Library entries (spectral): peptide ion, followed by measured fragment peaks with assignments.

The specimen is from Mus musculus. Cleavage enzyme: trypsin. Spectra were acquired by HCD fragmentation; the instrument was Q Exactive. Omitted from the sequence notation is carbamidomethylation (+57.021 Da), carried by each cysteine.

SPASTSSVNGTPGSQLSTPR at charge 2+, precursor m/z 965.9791
942.501[1.00] [y9+];
1214.618[0.54] [y12+];
1100.556[0.29] [y11+];
272.172[0.27] [y2+];
1313.686[0.22] [y13+];
1400.716[0.20] [y14+];
426.198[0.19] [b5-H2O+];
957.463[0.19] [prec-NH3++];
256.129[0.16] [b3+];
460.250[0.16] [y4+];
185.093[0.15] [b2+];
444.211[0.13] [b5+];
513.231[0.13] [b6-H2O+];
948.460[0.12];
1286.628[0.12];
1487.749[0.12] [y15+];
343.162[0.12] [b4+];
1675.833[0.12] [y17+];
1588.810[0.11] [y16+];
956.968[0.11] [prec-H2O++];
831.380[0.11] [b9+];
888.429[0.11];
971.439[0.11] [b11-H2O+];
1746.877[0.09] [y18+];
681.323[0.09];
717.349[0.09] [b8+];
989.462[0.09] [b11+];
935.411[0.08];
373.221[0.08] [y3+];
699.327[0.07] [b8-H2O+];
238.118[0.07] [b3-H2O+];
325.150[0.07] [b4-H2O+];
968.304[0.07];
599.010[0.07];
506.868[0.06];
620.105[0.06];
601.265[0.06];
600.262[0.06] [b7-H2O+];
654.312[0.06];
942.674[0.05];
157.098[0.05] [a2+];
175.120[0.04] [y1+];
138.054[0.04];
189.771[0.04];
167.555[0.04];
176.733[0.04]
Reliability: 0.99

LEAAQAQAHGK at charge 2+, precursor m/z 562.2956
237.135[1.00];
272.172[0.97];
888.455[0.70];
110.072[0.58] [imm(H)];
513.260[0.56] [b5+];
166.061[0.45];
86.097[0.39] [imm(L/I)];
175.119[0.36];
760.396[0.34];
215.139[0.30] [a2+];
220.108[0.29];
243.134[0.27] [b2+];
129.102[0.26] [y1-H2O+];
816.423[0.26];
365.193[0.21];
84.081[0.19] [imm(K-NH3)];
746.259[0.19];
209.140[0.19];
881.462[0.17] [y9+];
147.113[0.14] [y1+];
518.269[0.13];
871.432[0.13];
647.315[0.12];
554.286[0.12];
495.741[0.12];
456.258[0.11];
499.301[0.10];
611.326[0.10] [y6+];
870.450[0.10];
230.081[0.10];
810.427[0.09] [y8+];
314.172[0.09] [b3+];
87.079[0.09];
471.202[0.08];
669.302[0.08];
101.071[0.08] [imm(Q)];
204.134[0.07] [y2+];
102.055[0.07] [imm(E)];
112.087[0.07];
266.126[0.07] [internal AHG];
92.166[0.07];
341.194[0.07] [y3+];
84.045[0.06] [imm(E-H2O)];
545.281[0.06];
739.392[0.06] [y7+];
156.077[0.06];
347.192[0.06];
406.158[0.06];
130.087[0.05] [y1-NH3+];
258.146[0.05];
252.110[0.05];
217.083[0.05];
189.088[0.05];
553.793[0.05];
908.430[0.05];
261.156[0.05];
554.781[0.05];
311.110[0.05];
136.076[0.05];
155.093[0.05];
158.093[0.04];
412.231[0.04] [y4+];
115.087[0.04];
316.116[0.04]
Reliability: 0.99

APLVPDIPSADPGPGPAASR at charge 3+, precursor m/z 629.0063
405.218[1.00] [y9++];
655.353[0.95] [y7+];
809.431[0.81] [y9+];
328.181[0.80] [y7++];
712.379[0.62] [y8+];
371.157[0.52] [internal PSAD];
744.416[0.37];
706.415[0.35] [b7+];
558.304[0.35] [y6+];
155.082[0.35] [internal PG];
282.182[0.31] [b3+];
412.185[0.29];
522.303[0.29];
175.120[0.29] [y1+];
213.087[0.28] [internal PD];
341.145[0.27] [internal ADPG];
381.251[0.26] [b4+];
136.076[0.26];
1076.574[0.26] [b11+];
501.275[0.25] [y5+];
201.124[0.22] [internal DI-CO];
242.151[0.22];
147.113[0.22];
185.166[0.20];
211.144[0.20] [internal PL];
397.211[0.19];
353.255[0.19] [a4+];
143.118[0.19];
326.173[0.19] [internal PDI];
310.213[0.18] [internal PLV];
735.389[0.17];
696.330[0.17];
1010.459[0.16];
745.430[0.16];
635.379[0.16] [internal PLVPDI];
690.341[0.16];
185.092[0.15] [internal PS];
323.138[0.15];
229.157[0.14];
1173.809[0.14];
169.098[0.14] [b2+];
828.402[0.14];
538.275[0.14];
526.238[0.14];
805.280[0.14];
713.866[0.14];
783.239[0.14];
1683.587[0.13];
1078.540[0.13];
732.384[0.13];
539.103[0.13];
1196.390[0.13];
789.403[0.13];
511.248[0.13];
187.108[0.13];
530.269[0.13];
638.319[0.13];
590.292[0.13] [y13++];
715.626[0.12];
357.181[0.12];
229.120[0.12] [internal DI];
258.109[0.11];
141.103[0.11] [a2+];
504.281[0.11]
Reliability: 0.99

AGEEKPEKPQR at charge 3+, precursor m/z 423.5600
129.102[1.00];
173.129[0.72];
101.071[0.71] [a2+];
647.312[0.48];
175.119[0.45] [y1+];
129.066[0.39] [b2+];
754.421[0.35] [y6+];
110.072[0.33];
147.113[0.31];
400.231[0.30] [y3+];
599.316[0.29] [y10++];
519.253[0.26];
201.124[0.23];
350.175[0.22];
240.135[0.22];
102.055[0.21] [imm(E)];
589.294[0.19];
200.103[0.17];
361.184[0.17];
460.252[0.16];
143.118[0.16];
115.087[0.15];
377.715[0.14] [y6++];
315.155[0.14];
130.087[0.13];
115.051[0.13];
187.072[0.13];
645.357[0.13];
183.077[0.13];
258.145[0.13];
399.880[0.13] [y10+++];
630.281[0.12];
286.187[0.12];
471.267[0.12];
571.295[0.12];
355.194[0.12];
171.113[0.11];
561.797[0.11] [y9-H2O++];
143.081[0.11];
173.093[0.11];
159.077[0.10];
441.763[0.10] [y7++];
506.283[0.10] [y8++];
734.340[0.09];
414.251[0.09];
258.109[0.09] [b3+];
275.171[0.09];
200.619[0.09] [y3++];
415.193[0.08];
155.082[0.08];
251.151[0.08];
242.150[0.08];
303.179[0.08] [y2+];
612.332[0.08];
700.328[0.08];
141.066[0.08];
570.805[0.07] [y9++];
89.071[0.07];
742.370[0.07];
717.357[0.07];
629.306[0.07];
386.206[0.07];
646.315[0.07];
136.076[0.06]
Reliability: 0.99